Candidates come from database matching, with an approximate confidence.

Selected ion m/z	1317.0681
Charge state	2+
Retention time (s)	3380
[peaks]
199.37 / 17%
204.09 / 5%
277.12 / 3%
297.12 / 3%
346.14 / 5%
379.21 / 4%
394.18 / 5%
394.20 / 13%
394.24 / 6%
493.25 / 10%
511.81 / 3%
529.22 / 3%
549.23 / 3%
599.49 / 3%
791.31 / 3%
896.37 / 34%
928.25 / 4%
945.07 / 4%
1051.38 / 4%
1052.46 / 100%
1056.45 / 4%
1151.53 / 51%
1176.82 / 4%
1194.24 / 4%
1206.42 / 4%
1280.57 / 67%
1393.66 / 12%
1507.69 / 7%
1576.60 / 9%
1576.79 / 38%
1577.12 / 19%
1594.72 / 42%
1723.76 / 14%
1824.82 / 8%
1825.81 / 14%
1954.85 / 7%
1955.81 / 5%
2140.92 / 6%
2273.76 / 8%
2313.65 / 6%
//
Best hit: ESFEGQMTESNIEVGVC[Carbamidomethyl]NENGFR
How sure: confident
Modifications: carbamidomethylation on C17; Elemental formula: C108H165N31O42S2; Calculated monoisotopic mass: 2632.1170 Da; Intensity explained: 67%; Protein match: Proteasome subunit alpha type (A0A3Q0KH81); Organism: Schistosoma mansoni
Assigned peaks:
ion	m/z
int. FE	277.12
b3-H2O	346.14
y3	379.21
y4	493.25
b7-H2O	791.31
y7	896.37
y9	1052.46
y10	1151.53
y11	1280.57
y12	1393.66
y13	1507.69
y14	1594.72
y15	1723.76
y16	1824.82
y16 isotope	1825.81

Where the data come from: This one is from Schistosoma mansoni. Experimental condition: material: esophageal fragment; time: adult, 45 days after mouse infection. Digested with trypsin.